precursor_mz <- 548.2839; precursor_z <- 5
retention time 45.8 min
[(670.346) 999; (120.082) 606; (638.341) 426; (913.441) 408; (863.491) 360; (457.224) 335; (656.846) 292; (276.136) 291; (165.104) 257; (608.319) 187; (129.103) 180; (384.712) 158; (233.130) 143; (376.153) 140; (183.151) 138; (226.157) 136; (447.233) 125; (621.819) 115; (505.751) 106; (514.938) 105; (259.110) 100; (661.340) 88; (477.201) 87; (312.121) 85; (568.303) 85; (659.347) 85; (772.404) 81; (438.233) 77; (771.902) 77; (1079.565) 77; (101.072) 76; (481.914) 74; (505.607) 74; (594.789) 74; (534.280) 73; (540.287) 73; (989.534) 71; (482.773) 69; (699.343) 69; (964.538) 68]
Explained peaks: immonium Q (101.07); immonium F (120.08); internal-PK (226.16); b2-NH3 (259.11); b2 (276.14); internal-PYD (376.15); y12^3 (447.23); internal-PYDT (477.20); y9^2 (482.77); y10^2 (540.29); internal-PPHVH (568.30); b10^2 (594.79); y11^2 (621.82); y6 (638.34); y12-H2O^2 (661.34); y12^2 (670.35); internal-PPHVHM (699.34); y8 (863.49); y9 (964.54); y10 (1079.57)
Proposed peptide: FQPPHVHMVDPIPYDTPKPAGHTR [90%]
Modified residues: none | Elemental formula: C125H185N35O33S | Calculated monoisotopic mass: 2736.3595 Da | Mass error: +8.6 ppm | Share of listed intensity explained: 57% | Protein match: Metallophosphoesterase MPPED2 (MPPED2, Q15777) | Taxon: Homo sapiens | Observed mass: 2736.383 Da

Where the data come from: The sample was prepared from Homo sapiens. Cleaved with trypsin. Frag. method: HCD.